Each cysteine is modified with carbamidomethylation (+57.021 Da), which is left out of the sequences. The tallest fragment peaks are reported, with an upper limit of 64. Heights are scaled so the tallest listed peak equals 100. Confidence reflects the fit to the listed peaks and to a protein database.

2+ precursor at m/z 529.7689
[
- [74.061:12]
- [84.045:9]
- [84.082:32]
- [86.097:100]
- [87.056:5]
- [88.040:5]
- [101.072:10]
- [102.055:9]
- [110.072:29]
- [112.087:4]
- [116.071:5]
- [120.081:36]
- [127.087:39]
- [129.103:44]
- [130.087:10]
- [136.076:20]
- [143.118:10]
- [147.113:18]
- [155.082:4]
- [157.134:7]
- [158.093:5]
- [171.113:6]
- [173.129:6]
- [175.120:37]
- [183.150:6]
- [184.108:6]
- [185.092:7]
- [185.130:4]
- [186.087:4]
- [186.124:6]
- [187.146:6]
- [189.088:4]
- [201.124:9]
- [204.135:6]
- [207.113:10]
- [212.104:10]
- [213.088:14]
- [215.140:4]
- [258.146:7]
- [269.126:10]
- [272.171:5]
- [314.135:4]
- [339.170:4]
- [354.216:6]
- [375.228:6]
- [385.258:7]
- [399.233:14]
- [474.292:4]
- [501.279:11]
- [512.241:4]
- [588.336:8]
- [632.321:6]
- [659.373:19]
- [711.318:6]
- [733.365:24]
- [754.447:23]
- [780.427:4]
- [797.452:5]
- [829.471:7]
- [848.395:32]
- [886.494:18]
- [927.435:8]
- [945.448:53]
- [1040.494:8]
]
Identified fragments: 86.097 [imm(L/I)], 945.448 [y8], 175.120 [y1], 848.395 [y7], 733.365 [y6], 74.061 [imm(T)], 501.279 [y4], 101.072 [imm(Q)], 84.045 [imm(Q-NH3)], 927.435 [y8-H2O], 183.150 [a2], 632.321 [y5], 158.093 [y1-NH3], 88.040 [imm(D)], 272.171 [y2], 112.087 [imm(R-NH3)], 314.135 [internal-PDT]
Proposed peptide: LPDTMQTPR (0.99)
Modified residues: none; Formula: C44H75N13O15S; Theoretical neutral mass: 1057.5226 Da; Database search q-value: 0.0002; Organism: Enterobacter cloacae; Measured neutral mass: 1057.523 Da; Residues the ladder does not order: Q6-T7

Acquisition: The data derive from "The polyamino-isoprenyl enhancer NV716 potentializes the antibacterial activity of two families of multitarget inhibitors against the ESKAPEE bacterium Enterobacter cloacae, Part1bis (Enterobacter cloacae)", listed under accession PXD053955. The sample under study is from Enterobacter cloacae. Sample details: strain: ATCC 23355; material: cell lysate; extract: streptavidin enrichment of click-labelled proteins. The enzyme used for digestion was trypsin. Tandem mass spectra were obtained on Q Exactive Plus. Processing: isotope clusters collapsed and converted to charge 1; other peaks left as measured.